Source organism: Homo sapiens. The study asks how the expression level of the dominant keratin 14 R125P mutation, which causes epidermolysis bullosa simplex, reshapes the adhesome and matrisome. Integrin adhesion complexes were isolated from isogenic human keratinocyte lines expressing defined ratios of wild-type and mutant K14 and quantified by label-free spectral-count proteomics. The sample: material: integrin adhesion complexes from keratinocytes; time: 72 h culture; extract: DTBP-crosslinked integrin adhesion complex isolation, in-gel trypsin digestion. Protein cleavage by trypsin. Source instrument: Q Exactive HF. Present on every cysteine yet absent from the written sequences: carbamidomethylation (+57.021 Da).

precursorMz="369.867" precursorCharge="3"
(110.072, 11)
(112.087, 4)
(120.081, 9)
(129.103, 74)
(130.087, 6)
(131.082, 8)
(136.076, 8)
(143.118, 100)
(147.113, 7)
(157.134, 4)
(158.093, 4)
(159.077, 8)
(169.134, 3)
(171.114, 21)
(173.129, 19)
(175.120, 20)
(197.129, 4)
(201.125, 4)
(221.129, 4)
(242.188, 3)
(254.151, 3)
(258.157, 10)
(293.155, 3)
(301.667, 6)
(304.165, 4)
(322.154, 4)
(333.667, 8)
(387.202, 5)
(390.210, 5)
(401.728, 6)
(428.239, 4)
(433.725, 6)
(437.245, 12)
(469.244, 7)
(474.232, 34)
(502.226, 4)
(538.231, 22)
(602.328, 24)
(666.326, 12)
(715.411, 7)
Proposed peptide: GLASLKSEM(+15.99)R - near certain, 99%
PTMs: oxidation on M9; Molecular formula: C45H82N14O16S; Explained intensity: 70%; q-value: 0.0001; Species: Homo sapiens; Measured neutral mass: 1106.579 Da; Residues whose order the peaks leave open: G1-L2, S7-E8
Annotation:
| m/z | ion |
|---|---|
| 112.087 | immonium R-NH3 |
| 131.082 | internal AS-CO |
| 143.118 | a(2) |
| 158.093 | y(1)-NH3 |
| 159.077 | internal AS |
| 171.114 | b(2) |
| 173.129 | internal SL-CO |
| 175.120 | y(1) |
| 201.125 | internal SL |
| 242.188 | internal LK |
| 258.157 | y(2)-CH4SO |
| 301.667 | y(5)-CH4SO^2 |
| 322.154 | y(2) |
| 333.667 | y(5)^2 |
| 387.202 | y(3)-CH4SO |
| 390.210 | y(6)^2 |
| 401.728 | y(7)-CH4SO^2 |
| 433.725 | y(7)^2 |
| 437.245 | y(8)-CH4SO^2 |
| 469.244 | y(8)^2 |
| 474.232 | y(4)-CH4SO |
| 538.231 | y(4) |
| 602.328 | y(5)-CH4SO |
| 666.326 | y(5) |
| 715.411 | y(6)-CH4SO |